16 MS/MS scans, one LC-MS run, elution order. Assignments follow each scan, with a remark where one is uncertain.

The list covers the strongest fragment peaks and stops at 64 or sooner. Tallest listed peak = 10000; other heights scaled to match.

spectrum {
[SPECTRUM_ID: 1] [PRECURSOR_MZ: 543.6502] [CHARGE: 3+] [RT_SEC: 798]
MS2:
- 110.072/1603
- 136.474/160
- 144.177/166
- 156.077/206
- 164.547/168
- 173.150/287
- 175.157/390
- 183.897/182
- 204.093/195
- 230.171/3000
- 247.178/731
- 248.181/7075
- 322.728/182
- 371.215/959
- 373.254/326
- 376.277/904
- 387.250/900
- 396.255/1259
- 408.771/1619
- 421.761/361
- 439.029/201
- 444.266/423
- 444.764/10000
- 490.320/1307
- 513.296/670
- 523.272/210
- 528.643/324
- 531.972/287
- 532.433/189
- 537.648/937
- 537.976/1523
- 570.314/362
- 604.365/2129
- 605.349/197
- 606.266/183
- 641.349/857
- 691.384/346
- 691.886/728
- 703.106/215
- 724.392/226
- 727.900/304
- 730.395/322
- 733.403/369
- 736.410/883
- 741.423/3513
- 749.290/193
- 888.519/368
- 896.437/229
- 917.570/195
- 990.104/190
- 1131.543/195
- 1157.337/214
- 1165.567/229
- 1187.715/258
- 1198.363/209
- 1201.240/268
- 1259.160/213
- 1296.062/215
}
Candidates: unknown

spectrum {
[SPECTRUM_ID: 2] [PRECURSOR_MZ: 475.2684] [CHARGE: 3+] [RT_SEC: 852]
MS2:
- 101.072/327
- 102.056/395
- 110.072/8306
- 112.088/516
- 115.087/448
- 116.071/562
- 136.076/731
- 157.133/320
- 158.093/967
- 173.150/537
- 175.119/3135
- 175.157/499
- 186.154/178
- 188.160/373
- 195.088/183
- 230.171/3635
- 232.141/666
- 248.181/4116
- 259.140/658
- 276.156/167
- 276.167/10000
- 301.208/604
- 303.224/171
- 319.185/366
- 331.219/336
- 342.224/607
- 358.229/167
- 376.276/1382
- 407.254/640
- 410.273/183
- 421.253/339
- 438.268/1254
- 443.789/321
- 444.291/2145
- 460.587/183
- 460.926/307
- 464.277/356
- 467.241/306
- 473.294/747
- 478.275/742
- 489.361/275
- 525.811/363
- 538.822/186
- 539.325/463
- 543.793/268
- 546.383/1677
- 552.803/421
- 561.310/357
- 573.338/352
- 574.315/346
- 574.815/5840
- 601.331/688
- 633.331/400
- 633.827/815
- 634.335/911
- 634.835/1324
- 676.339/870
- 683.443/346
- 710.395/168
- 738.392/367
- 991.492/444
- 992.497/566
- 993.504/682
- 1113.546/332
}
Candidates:
1. [TMT6plex]-TTEDK[TMT6plex]DTR, uncertain, 50%
Annotation: imm. E (102.056), imm. R-NH3 (112.088), y1-NH3 (158.093), y1 (175.119), tag ion (230.171), y2-NH3 (259.140), y2 (276.167), a1 (303.224), b1 (331.219), b3 (561.310), b6 2+ (574.815), b4 (676.339)

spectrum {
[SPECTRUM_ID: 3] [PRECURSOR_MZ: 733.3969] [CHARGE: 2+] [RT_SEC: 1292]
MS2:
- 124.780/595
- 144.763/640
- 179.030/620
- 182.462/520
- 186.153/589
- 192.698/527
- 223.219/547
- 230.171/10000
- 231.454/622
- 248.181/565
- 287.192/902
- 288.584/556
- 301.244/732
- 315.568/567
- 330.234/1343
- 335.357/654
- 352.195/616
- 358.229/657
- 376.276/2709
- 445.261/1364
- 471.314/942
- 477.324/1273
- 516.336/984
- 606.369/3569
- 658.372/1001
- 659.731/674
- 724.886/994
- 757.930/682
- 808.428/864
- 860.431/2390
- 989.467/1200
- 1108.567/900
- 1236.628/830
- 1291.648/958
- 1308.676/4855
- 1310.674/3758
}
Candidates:
1. [TMT6plex]-GASVNSDETK[TMT6plex], probable, 90%
Annotation: tag ion (230.171), b1 (287.192), a2 (330.234), b2 (358.229), y1 (376.276), b3 (445.261), y2 (477.324), y3 (606.369), b5 (658.372), prec-NH3 2+ (724.886), y5 (808.428), b7 (860.431), b8 (989.467), y8 (1108.567)

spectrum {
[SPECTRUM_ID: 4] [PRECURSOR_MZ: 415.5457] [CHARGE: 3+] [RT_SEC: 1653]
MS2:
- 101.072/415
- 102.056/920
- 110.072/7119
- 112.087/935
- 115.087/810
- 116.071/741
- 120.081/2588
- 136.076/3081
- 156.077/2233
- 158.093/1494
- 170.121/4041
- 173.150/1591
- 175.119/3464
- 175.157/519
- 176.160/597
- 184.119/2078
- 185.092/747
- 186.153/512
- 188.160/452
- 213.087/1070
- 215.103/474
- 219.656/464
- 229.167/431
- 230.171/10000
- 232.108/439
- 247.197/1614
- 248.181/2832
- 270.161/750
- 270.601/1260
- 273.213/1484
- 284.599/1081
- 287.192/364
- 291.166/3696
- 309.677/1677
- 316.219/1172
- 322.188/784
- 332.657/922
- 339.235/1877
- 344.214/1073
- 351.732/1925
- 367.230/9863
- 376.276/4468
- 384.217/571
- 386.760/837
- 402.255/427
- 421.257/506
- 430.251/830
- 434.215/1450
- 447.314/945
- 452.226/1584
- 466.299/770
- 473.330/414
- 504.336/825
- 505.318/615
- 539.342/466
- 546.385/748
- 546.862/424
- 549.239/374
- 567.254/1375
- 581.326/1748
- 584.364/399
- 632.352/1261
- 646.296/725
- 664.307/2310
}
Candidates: no confident match

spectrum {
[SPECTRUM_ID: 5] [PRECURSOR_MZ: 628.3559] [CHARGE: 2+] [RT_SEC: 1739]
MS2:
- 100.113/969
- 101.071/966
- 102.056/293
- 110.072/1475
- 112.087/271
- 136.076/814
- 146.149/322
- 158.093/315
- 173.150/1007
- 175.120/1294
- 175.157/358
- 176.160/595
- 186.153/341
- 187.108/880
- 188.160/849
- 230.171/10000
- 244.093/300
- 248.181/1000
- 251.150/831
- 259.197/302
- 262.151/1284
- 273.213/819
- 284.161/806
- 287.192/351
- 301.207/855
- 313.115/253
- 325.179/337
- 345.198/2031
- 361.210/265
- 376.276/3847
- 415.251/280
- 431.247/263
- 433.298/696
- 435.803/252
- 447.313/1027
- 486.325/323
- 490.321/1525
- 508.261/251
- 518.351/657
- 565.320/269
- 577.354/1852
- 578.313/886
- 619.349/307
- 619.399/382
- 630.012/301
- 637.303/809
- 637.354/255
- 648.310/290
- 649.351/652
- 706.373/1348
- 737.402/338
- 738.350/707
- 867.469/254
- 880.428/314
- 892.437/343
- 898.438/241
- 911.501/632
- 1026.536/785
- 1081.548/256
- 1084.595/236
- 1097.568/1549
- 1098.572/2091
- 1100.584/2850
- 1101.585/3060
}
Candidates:
1. [TMT6plex]-DYETAAK[TMT6plex], probable, 85%
Annotation: imm. E (102.056), imm. Y (136.076), tag ion (230.171), b1 (345.198), y1 (376.276), y2 (447.313), b2 (508.261), y3 (518.351), prec-H2O 2+ (619.349), y4 (619.399), b3 (637.303), b4 (738.350), b6 (880.428), y6 (911.501)

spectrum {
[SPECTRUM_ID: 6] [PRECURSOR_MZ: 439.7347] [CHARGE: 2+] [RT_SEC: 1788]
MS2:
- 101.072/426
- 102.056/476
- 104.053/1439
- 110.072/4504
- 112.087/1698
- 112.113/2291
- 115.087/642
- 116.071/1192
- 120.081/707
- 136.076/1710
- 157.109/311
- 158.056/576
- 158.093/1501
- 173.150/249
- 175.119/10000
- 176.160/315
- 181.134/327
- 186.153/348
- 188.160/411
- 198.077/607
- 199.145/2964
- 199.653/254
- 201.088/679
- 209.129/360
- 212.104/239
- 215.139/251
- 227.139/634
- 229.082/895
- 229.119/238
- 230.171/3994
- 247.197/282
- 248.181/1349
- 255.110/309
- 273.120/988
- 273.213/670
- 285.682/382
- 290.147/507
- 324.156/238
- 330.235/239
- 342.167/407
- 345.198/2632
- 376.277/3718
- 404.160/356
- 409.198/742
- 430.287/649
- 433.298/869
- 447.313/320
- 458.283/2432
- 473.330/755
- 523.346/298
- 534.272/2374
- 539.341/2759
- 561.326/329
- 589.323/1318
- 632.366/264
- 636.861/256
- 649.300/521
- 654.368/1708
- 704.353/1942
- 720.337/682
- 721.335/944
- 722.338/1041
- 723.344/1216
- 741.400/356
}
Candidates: no reliable match

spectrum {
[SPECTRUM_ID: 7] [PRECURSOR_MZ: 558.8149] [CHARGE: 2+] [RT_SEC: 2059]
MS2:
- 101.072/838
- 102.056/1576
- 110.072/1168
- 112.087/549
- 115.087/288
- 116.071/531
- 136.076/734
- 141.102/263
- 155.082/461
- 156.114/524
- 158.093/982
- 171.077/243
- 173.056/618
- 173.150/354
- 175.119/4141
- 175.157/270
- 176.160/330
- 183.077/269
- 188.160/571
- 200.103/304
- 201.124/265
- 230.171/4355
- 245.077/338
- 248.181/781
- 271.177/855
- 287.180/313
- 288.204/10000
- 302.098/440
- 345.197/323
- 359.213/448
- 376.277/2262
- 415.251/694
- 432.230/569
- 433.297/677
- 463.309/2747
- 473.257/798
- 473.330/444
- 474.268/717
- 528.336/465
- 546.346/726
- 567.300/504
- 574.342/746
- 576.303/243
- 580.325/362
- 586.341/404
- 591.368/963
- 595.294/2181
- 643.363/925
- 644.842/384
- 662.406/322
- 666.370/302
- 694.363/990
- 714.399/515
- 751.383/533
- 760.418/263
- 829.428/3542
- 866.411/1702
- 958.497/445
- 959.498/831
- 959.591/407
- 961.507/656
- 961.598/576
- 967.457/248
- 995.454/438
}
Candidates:
1. [TMT6plex]-ENIQDLR, favoured, 75%
Annotation: imm. Q (101.072), imm. E (102.056), imm. R-NH3 (112.087), y1-NH3 (158.093), y1 (175.119), tag ion (230.171), y2-NH3 (271.177), y2 (288.204), b1 (359.213), b2 (473.257), b3 (586.341), b4 (714.399), b5 (829.428)

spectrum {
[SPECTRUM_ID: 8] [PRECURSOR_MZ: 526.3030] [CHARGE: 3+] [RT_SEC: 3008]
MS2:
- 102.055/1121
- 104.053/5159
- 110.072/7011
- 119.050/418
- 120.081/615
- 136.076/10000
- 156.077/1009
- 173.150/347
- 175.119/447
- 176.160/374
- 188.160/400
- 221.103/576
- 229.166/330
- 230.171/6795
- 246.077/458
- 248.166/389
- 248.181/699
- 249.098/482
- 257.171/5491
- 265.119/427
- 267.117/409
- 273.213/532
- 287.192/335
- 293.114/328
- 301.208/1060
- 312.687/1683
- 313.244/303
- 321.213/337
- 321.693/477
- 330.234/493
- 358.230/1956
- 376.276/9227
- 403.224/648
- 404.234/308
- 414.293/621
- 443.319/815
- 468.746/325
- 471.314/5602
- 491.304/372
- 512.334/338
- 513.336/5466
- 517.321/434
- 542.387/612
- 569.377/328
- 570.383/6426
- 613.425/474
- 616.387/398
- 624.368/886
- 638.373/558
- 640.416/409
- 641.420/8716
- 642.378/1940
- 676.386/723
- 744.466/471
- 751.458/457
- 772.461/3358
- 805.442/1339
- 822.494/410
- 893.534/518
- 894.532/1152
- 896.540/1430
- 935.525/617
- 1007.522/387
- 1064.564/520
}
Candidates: not identified

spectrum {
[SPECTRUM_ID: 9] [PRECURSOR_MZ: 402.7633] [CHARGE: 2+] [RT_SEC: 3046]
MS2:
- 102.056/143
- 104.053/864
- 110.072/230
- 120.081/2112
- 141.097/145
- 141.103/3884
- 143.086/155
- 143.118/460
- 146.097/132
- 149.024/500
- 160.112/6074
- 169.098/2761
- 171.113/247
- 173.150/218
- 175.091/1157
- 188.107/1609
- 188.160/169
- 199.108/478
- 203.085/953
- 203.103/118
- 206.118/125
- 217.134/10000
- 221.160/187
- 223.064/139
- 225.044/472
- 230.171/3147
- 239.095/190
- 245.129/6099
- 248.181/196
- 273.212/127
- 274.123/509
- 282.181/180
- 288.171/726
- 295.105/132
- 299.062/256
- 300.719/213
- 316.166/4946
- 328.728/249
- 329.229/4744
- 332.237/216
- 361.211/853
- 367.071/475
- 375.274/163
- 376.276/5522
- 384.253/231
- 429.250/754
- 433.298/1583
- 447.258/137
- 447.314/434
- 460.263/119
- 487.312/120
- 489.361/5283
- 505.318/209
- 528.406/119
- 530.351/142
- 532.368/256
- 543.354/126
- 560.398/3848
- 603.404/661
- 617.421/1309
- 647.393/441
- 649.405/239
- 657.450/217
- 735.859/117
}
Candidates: no confident match

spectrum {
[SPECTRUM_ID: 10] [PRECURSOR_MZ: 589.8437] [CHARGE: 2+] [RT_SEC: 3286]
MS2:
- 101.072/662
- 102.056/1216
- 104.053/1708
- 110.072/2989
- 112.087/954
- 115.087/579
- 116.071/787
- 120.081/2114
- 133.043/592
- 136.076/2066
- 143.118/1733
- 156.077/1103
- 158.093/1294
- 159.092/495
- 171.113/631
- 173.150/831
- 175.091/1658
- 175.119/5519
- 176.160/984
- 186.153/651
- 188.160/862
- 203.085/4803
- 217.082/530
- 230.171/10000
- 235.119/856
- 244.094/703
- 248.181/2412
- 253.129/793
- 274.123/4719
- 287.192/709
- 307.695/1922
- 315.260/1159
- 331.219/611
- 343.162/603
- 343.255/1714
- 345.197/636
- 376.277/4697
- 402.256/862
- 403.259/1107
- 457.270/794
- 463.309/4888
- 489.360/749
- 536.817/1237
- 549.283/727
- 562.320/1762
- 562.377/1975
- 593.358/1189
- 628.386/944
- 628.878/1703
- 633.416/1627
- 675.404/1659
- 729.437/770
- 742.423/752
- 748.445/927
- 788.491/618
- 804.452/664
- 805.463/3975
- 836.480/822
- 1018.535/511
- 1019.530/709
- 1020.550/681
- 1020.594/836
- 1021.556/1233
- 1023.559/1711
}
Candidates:
1. [TMT6plex]-GFQILSER, favoured, 75%
Annotation: imm. Q (101.072), imm. E (102.056), imm. R-NH3 (112.087), imm. F (120.081), y1-NH3 (158.093), y1 (175.119), tag ion (230.171), b1 (287.192), b3 (562.320), b4 (675.404), b5 (788.491)

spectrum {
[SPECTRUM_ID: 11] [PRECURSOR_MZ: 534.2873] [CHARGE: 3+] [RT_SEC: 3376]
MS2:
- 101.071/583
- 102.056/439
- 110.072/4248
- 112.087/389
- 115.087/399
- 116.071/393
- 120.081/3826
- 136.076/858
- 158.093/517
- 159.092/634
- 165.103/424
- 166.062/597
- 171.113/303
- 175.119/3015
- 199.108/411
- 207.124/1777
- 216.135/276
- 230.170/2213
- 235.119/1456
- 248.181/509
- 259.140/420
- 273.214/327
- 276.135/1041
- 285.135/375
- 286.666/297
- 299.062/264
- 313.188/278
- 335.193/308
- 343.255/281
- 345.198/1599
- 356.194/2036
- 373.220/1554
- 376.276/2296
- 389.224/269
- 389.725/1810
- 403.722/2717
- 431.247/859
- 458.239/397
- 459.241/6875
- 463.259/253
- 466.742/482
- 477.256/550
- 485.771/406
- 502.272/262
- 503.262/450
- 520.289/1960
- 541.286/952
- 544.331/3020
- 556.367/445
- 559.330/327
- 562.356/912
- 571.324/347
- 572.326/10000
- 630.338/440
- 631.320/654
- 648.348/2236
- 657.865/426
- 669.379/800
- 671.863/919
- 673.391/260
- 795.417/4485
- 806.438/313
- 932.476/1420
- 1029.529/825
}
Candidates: none found

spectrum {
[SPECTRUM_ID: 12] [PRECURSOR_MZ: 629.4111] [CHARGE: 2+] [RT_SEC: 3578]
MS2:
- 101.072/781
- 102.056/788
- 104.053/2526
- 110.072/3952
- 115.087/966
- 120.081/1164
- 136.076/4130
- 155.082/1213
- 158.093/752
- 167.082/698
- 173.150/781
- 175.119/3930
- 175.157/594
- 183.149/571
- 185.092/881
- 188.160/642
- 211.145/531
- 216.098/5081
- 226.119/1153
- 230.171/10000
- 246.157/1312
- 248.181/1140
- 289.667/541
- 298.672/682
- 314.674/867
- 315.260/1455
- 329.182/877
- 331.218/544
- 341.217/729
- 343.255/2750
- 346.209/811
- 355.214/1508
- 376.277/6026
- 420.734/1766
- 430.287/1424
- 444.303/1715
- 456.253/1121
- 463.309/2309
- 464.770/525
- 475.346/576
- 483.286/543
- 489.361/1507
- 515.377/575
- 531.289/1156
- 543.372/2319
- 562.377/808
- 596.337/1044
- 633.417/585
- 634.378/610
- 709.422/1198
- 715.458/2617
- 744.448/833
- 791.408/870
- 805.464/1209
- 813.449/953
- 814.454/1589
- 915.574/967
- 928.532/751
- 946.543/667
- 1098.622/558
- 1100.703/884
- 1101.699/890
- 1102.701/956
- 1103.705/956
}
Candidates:
1. [TMT6plex]-LTVPELK[TMT6plex], favoured, 70%
Annotation: imm. E (102.056), tag ion (230.171), a1 (315.260), b1 (343.255), y1 (376.277), b2 (444.303), y2 (489.361), a3 (515.377), b3 (543.372), y4 (715.458), y6 (915.574)

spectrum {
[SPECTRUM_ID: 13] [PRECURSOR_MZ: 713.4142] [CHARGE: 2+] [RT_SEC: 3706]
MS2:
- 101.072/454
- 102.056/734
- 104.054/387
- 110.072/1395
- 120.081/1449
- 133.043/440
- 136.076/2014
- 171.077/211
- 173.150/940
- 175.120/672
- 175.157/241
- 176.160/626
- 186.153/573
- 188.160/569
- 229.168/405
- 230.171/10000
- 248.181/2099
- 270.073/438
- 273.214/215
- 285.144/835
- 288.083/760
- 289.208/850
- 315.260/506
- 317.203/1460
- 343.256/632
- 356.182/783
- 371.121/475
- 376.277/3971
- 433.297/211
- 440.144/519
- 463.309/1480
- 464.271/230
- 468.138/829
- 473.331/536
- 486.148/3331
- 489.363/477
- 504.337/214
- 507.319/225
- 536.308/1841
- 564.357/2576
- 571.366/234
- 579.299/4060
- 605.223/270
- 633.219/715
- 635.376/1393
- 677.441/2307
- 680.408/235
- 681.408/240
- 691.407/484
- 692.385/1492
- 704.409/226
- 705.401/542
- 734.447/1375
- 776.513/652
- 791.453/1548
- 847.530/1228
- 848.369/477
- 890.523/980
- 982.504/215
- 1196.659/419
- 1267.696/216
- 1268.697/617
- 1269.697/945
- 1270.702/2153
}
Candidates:
1. [TMT6plex]-FSDLMNLK[TMT6plex], uncertain, 55%
Annotation: imm. M (104.054), imm. F (120.081), tag ion (230.171), y1 (376.277), b2 (464.271), y2 (489.363), b3 (579.299), b4 (692.385), prec-H2O 2+ (704.409), y4 (734.447), y5 (847.530)

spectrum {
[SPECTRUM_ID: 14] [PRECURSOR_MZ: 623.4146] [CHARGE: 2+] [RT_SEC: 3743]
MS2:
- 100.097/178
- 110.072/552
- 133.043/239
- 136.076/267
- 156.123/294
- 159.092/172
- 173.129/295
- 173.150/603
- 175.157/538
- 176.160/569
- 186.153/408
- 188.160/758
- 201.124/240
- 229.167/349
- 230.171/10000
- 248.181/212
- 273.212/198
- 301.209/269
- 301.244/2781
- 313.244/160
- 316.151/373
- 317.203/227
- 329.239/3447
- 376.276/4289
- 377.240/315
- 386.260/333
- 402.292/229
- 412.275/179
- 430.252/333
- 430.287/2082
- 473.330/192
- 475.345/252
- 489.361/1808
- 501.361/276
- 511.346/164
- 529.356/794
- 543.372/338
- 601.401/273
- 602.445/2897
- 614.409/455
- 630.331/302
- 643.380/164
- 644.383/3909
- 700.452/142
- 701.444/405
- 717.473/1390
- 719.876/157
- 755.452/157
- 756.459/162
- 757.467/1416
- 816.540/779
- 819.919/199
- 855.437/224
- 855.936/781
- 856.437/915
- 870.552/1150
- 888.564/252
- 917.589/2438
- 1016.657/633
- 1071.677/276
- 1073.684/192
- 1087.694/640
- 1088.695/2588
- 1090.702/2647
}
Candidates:
1. [TMT6plex]-VTVDLLK[TMT6plex], probable, 95%
Annotation: int. TV-CO (173.129), int. TV (201.124), tag ion (230.171), a1 (301.244), int. TVD (316.151), b1 (329.239), y1 (376.276), a2 (402.292), b2-H2O (412.275), b2 (430.287), y2 (489.361), a3 (501.361), b3-H2O (511.346), b3 (529.356), y3 (602.445), prec-H2O 2+ (614.409), b4 (644.383), y4-NH3 (700.452), y4 (717.473), b5 (757.467), y5 (816.540), b6 (870.552), y6 (917.589)

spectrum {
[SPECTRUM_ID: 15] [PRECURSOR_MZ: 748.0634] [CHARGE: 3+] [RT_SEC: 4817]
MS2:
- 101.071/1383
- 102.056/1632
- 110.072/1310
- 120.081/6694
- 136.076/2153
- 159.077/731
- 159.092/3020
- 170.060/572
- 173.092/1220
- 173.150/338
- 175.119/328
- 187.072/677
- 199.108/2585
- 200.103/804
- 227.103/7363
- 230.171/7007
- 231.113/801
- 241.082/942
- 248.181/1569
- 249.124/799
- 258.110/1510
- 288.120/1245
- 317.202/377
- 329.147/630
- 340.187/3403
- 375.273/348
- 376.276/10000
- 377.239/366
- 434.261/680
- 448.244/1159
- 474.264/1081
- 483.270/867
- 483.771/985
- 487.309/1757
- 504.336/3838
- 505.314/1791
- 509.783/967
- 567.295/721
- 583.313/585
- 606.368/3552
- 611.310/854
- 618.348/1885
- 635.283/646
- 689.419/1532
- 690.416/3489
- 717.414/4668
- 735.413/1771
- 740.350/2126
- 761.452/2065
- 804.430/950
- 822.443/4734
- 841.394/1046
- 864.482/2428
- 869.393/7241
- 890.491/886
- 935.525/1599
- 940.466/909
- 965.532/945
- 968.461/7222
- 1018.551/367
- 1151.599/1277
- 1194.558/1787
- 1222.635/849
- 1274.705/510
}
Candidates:
1. [TMT6plex]-SMYEEVPELLSETEK[TMT6plex], probable, 90%
Annotation: imm. E (102.056), imm. Y (136.076), tag ion (230.171), b1 (317.202), int. PEL (340.187), y1 (376.276), b2 (448.244), y2-H2O (487.309), y2 (505.314), a3 (583.313), y3 (606.368), b3 (611.310), y4 (735.413), b4 (740.350), y5-H2O (804.430), y5 (822.443), a5 (841.394), b5 (869.393), y6 (935.525), a6 (940.466), b6 (968.461), b8 (1194.558), y9 (1274.705)

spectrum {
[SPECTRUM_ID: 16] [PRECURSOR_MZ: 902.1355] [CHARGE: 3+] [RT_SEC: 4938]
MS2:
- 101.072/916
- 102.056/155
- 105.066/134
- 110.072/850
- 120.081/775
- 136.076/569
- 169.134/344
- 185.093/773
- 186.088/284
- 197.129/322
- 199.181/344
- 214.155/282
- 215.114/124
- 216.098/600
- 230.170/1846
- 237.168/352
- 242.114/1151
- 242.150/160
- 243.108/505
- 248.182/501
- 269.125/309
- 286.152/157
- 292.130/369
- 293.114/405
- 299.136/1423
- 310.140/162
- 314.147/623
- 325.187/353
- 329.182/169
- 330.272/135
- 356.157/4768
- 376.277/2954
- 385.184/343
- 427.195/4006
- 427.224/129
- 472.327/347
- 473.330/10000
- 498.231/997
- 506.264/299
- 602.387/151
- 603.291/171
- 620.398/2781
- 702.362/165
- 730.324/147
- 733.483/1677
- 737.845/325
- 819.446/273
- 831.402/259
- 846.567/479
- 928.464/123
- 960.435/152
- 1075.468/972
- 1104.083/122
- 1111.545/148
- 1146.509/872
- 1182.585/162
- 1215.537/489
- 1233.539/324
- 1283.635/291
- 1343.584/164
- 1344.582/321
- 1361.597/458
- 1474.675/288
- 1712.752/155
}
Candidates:
1. [Acetyl]-AAGGGAAPPHVGDVEEDASQLLFPK[TMT6plex], secure, 99%
Annotation: imm. Q (101.072), imm. E (102.056), imm. H (110.072), imm. F (120.081), b2 (185.093), int. AGG (186.088), int. QL-CO (214.155), int. SQ (216.098), tag ion (230.170), y2 2+ (237.168), b3 (242.114), int. QL (242.150), int. AGGG (243.108), b4 (299.136), int. SQL (329.182), b5 (356.157), y1 (376.277), b6 (427.195), y2 (473.330), b7 (498.231), y3-H2O (602.387), int. PPHVGD (603.291), y3 (620.398), y4 (733.483), y5 (846.567), b11 (928.464), y18 2+ (1104.083), b19-H2O (1712.752)

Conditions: The sample was taken from Oreochromis niloticus niloticus. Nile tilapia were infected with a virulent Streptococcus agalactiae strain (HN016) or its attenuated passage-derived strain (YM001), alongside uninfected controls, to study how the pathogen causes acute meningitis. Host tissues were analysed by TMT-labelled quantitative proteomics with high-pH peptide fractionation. Conditions of this sample: fraction: 5. Digestion was done with trypsin. Instrument: Q Exactive; fragmentation: HCD.